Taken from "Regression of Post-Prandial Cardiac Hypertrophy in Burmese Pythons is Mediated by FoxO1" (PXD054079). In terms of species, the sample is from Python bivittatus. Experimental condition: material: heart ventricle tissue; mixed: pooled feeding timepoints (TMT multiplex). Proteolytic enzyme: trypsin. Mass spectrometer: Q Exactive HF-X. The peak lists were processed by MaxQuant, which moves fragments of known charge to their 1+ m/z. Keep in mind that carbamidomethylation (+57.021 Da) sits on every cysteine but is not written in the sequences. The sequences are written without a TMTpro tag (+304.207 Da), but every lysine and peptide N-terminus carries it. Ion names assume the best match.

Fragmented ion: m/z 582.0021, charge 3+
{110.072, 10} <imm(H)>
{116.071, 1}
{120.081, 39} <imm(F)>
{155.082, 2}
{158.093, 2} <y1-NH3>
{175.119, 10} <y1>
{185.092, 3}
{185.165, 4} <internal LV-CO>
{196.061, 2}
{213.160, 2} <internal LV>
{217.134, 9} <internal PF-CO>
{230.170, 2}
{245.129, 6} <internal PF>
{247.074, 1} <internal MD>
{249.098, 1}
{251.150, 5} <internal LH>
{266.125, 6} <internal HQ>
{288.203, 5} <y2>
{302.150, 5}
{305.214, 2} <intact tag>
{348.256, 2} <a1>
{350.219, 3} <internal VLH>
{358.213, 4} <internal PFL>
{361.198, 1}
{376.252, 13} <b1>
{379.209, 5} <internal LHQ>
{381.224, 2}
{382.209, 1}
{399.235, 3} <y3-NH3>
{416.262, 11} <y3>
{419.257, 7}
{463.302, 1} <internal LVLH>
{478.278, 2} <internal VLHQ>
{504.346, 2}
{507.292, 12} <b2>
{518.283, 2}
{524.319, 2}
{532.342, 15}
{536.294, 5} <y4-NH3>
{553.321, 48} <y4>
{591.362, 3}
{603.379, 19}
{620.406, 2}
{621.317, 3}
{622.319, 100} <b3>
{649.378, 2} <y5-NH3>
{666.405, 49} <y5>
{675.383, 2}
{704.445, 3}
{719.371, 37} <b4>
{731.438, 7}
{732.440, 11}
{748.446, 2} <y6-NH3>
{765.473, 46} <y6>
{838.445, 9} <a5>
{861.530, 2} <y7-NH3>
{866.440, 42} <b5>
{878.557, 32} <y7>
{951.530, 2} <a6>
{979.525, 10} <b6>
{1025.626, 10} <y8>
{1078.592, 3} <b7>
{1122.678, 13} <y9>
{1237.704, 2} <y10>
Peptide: AMDPFLVLHQLR [very high]
Chemical formula: C74[13C]7H131N19[15N]2O19S; Matched intensity: 85%; Backbone bonds with an ion: 11 of 11; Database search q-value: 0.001; Measured neutral mass: 1742.984 Da